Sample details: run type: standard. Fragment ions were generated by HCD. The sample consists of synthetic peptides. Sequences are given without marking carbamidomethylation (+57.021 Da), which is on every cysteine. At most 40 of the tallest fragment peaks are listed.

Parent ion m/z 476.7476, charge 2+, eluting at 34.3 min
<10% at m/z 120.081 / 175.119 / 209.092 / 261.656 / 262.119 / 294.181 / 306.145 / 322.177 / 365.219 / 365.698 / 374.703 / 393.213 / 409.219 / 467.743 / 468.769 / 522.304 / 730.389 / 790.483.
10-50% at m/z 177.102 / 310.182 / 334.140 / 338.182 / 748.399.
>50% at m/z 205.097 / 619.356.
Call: GFEPLAYR (99%)
PTMs: none
Calculated monoisotopic mass: 951.4814 Da
Precursor mass error: -0.8 ppm
Order not fixed by the main ion series: G1-F2
Interpreted peaks:
  175.119 y1
  338.182 y2
  409.219 y3
  522.304 y4
  261.656 y4 2+
  619.356 y5
  310.182 y5 2+
  748.399 y6
  374.703 y6 2+
  205.097 b2
  334.140 b3
  730.389 y6-H2O
  365.698 y6-H2O 2+
  177.102 a2
  306.145 a3
  467.743 p-H2O 2+
  120.081 imm(F)